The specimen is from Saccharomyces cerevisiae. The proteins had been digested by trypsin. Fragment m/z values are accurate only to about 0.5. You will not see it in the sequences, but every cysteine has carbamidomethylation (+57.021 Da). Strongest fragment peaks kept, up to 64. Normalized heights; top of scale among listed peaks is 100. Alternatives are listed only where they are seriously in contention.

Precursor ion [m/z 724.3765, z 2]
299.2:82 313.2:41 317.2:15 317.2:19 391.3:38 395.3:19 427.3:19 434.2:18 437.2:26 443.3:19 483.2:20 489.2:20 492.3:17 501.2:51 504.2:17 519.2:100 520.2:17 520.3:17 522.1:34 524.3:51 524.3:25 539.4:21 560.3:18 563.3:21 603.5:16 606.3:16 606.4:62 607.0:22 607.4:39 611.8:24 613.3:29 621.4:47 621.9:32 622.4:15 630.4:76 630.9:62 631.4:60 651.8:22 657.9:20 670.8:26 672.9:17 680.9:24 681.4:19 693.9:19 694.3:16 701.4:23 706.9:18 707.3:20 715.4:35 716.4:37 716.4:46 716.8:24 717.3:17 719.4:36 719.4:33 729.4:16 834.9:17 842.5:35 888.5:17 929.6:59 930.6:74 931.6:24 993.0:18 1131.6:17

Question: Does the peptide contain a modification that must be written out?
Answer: None.

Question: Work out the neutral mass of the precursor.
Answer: 1446.738 Da [(m/z − 1.00728) × 2].

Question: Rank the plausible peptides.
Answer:
1. STQSDPLINTPFK: almost certain, 99%

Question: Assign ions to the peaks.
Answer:
b5: 519.2
b3-H2O: 299.2
y11^2: 630.4
y5: 606.4
y8: 929.6
b5-H2O: 501.2
y3: 391.3
y6: 719.4
precursor-H2O^2: 715.4
b8: 842.5
y12^2: 680.9
a7 or y6-H2O: 701.4
b3: 317.2
y4: 492.3
y10: 1131.6
b5 iso1: 520.2
b7: 729.4

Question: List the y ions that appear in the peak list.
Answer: y3, y4, y5, y6, y8, y10, y11 and y12.